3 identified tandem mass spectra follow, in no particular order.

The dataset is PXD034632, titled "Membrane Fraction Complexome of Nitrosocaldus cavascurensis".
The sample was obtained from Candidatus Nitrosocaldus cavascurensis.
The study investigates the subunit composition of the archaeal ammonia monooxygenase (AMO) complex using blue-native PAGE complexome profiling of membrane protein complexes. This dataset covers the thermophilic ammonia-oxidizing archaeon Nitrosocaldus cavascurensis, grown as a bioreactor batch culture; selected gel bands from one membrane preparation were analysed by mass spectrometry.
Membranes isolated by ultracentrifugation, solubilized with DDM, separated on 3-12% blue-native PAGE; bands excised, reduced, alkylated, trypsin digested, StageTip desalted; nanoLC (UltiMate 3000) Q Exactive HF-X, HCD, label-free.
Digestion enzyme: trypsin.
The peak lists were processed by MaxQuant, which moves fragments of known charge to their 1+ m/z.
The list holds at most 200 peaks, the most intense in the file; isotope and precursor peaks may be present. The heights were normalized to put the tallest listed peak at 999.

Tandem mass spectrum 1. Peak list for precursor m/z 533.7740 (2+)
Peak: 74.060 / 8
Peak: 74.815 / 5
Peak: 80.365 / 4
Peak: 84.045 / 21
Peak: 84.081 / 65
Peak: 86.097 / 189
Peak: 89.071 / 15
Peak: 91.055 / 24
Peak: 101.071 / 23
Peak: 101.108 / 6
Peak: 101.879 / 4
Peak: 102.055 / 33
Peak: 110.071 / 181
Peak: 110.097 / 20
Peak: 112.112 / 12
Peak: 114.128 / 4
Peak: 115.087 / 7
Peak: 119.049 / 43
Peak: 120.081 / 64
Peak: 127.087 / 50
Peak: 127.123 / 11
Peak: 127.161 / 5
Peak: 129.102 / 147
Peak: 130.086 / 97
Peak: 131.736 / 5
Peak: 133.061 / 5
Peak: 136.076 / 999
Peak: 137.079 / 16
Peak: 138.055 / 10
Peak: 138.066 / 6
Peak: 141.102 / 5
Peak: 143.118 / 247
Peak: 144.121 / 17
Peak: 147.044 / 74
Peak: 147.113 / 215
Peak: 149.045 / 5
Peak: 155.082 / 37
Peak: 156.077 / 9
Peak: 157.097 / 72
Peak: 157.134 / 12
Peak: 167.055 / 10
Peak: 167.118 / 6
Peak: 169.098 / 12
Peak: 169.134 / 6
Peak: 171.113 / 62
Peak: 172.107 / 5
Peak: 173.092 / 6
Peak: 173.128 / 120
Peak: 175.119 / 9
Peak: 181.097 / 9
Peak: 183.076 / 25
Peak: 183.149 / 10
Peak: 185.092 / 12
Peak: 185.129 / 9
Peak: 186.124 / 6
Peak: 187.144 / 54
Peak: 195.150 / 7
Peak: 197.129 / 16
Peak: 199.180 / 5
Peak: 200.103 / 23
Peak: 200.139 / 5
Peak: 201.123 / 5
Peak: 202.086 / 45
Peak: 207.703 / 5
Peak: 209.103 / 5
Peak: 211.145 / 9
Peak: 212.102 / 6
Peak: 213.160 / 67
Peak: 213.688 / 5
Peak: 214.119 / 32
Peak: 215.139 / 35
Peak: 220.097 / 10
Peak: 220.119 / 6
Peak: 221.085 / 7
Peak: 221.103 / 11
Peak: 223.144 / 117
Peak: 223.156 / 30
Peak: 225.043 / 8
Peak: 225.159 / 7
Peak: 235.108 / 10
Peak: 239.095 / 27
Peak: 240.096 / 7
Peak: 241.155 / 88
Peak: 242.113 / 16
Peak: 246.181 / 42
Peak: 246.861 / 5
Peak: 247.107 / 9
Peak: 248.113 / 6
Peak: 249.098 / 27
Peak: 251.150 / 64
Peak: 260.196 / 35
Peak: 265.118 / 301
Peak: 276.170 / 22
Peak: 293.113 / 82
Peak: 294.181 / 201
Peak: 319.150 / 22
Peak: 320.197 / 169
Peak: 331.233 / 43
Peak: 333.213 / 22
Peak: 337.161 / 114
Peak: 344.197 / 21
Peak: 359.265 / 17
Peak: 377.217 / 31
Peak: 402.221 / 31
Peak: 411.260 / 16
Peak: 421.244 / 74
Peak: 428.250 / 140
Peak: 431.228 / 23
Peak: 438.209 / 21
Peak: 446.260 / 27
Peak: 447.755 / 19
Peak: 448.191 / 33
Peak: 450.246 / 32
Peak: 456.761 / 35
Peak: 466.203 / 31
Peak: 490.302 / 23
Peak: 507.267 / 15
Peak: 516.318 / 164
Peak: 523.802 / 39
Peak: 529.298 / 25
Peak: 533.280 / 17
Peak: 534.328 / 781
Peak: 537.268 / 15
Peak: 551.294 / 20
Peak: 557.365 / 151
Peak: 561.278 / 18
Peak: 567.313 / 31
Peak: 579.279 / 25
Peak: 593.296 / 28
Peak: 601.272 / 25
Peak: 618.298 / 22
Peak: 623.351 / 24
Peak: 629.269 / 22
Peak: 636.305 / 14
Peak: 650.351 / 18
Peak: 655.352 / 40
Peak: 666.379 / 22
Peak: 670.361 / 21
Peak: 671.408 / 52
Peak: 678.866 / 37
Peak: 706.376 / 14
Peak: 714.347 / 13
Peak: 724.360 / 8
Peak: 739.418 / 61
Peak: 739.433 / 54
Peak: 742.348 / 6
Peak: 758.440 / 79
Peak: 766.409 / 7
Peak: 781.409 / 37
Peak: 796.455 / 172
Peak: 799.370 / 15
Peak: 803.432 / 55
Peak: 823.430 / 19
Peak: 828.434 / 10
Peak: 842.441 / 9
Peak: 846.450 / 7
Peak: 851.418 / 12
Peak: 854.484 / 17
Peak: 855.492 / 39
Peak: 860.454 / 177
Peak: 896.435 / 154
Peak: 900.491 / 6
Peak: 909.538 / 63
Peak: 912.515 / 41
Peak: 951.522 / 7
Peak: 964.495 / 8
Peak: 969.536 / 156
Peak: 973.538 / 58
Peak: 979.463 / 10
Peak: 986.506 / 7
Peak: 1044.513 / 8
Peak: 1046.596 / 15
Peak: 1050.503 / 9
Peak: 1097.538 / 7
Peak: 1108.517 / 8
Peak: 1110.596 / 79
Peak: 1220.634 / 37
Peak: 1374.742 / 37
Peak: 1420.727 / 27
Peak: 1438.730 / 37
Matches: {"AVDDVSFSVK": "90%"}
Modified residues: none
Monoisotopic mass: 1065.5342 Da
Share of listed intensity explained: 14%
Fragment annotation: 143.118 [a2+], 147.113 [y1+], 896.435 [y8+], 129.102 [y1-H2O+], 130.086 [y1-NH3+], 84.081 [K-NH3 immonium], 120.081 [F immonium], 171.113 [b2+], 246.181 [y2+], 781.409 [y7+], 567.313 [y5+], 333.213 [y3+], 666.379 [y6+], 144.121 [a2+ 13C], 101.108 [K immonium]

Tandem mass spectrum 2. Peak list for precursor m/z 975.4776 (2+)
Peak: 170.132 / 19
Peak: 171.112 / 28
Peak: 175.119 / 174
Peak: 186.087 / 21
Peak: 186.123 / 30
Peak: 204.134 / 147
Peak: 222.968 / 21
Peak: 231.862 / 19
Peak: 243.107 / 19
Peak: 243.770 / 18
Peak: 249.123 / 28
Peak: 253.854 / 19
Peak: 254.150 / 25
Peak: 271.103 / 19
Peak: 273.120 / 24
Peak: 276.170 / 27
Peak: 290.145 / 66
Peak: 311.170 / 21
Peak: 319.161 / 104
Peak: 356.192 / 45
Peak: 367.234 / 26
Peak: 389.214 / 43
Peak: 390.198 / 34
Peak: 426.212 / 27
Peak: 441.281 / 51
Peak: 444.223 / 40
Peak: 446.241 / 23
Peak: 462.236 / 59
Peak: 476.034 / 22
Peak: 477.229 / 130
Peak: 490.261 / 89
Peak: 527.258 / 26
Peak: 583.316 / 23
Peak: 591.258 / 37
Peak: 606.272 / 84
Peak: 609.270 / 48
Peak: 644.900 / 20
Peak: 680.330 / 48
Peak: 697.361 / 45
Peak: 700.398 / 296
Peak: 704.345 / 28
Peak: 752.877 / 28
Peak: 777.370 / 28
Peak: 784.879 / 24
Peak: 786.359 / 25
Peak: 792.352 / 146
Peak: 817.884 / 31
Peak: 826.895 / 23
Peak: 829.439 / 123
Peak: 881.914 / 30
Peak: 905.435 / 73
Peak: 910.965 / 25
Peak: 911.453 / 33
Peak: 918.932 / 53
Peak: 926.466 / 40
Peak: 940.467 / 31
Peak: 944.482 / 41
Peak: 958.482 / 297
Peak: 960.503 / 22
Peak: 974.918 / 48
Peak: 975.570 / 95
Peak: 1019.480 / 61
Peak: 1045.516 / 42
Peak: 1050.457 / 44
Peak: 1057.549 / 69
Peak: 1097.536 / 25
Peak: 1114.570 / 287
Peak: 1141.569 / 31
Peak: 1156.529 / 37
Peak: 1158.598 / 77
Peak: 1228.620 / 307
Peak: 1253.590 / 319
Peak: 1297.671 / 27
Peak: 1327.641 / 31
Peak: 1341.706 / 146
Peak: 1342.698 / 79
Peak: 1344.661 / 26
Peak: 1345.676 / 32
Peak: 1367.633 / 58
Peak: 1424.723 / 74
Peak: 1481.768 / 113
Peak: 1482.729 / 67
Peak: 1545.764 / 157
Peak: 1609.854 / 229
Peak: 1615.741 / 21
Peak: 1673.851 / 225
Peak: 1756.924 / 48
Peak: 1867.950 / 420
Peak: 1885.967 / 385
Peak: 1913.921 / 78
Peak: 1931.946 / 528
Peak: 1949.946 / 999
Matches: {"IGQGLNNPHNLWESADGK": "99%"}
Modified residues: none
Monoisotopic mass: 1948.9391 Da
Share of listed intensity explained: 33%
Fragment annotation: 1949.946 [parent+], 1253.590 [y11+], 204.134 [y2+], 792.352 [y7+], 477.229 [y5+], 319.161 [y3+], 606.272 [y6+], 1158.598 [b11+], 905.435 [y8+], 1019.480 [y9+], 1367.633 [y12+], 918.932 [y17++], 680.330 [b7-NH3+], 356.192 [b4+], 697.361 [b7+], 1045.516 [b10+], 1156.529 [y10+], 390.198 [y4+], 1327.641 [b12-NH3+], 1141.569 [b11-NH3+], 817.884 [y15-NH3++], 186.123 [y2-H2O+], 881.914 [y16-NH3++], 171.112 [b2+], 777.370 [internal PHNLWE], 583.316 [b6+], 243.107 [internal GQG]

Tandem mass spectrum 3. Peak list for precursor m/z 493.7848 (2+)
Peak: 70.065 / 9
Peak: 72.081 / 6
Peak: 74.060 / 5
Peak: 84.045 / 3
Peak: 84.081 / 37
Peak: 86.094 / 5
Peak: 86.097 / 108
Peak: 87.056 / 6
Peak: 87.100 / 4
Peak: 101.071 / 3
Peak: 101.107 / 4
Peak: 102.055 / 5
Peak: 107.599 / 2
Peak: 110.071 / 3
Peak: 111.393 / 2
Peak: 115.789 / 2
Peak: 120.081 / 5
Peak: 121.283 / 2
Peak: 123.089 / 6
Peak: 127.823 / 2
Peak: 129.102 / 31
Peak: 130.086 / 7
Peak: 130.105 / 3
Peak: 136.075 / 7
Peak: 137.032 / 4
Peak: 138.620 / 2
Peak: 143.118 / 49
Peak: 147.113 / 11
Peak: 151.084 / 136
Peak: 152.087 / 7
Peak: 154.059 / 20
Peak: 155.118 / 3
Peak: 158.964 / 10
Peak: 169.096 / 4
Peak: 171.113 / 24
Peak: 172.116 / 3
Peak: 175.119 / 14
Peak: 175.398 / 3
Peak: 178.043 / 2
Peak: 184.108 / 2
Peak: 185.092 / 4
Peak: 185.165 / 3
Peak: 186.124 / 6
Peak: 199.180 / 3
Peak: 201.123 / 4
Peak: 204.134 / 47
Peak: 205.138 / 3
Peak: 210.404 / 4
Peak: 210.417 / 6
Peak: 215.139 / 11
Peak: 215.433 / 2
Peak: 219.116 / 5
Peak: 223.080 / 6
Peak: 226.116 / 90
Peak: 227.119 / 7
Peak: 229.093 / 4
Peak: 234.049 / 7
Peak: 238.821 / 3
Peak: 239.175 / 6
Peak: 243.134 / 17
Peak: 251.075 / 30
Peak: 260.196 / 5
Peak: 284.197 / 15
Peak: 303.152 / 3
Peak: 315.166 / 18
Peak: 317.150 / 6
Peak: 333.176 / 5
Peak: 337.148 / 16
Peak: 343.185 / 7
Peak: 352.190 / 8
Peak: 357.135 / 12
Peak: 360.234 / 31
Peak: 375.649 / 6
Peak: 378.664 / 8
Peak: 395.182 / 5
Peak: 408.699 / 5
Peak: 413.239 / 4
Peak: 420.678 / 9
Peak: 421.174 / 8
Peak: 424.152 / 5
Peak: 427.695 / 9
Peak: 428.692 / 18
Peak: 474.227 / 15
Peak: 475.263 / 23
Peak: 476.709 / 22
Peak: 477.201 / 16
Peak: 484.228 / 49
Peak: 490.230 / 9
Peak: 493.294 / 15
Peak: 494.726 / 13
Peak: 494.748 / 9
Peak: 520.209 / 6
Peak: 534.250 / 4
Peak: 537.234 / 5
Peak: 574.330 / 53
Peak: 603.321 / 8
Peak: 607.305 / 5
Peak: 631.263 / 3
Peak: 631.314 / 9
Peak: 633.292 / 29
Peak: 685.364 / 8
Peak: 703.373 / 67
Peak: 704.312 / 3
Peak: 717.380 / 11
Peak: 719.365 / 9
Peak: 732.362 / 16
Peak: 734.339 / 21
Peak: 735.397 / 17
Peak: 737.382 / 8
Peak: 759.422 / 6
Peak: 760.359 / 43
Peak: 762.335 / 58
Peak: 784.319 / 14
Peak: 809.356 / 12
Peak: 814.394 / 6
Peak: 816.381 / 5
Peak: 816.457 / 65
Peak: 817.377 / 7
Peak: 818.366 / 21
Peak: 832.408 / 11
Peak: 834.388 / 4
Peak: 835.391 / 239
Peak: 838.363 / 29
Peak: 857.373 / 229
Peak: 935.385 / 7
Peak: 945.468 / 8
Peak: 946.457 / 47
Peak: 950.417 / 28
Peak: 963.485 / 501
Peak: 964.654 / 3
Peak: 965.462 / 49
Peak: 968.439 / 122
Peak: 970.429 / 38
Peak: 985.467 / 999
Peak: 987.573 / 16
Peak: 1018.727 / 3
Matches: {"GLLEVDGKR": "90%"}
Modified residues: none
Monoisotopic mass: 985.5556 Da
Share of listed intensity explained: 13%
Fragment annotation: 86.097 [L/I immonium], 703.373 [y6+], 816.457 [y7+], 574.330 [y5+], 143.118 [a2+], 84.081 [K-NH3 immonium], 360.234 [y3+], 171.113 [b2+], 475.263 [y4+], 284.197 [b3+], 175.119 [y1+], 352.190 [y6++], 685.364 [y6-H2O+], 343.185 [y6-H2O++], 72.081 [V immonium], 102.055 [E immonium], 413.239 [b4+], 101.107 [K immonium], 87.100 [L/I immonium 13C], 172.116 [b2+ 13C], 84.045 [E-H2O immonium]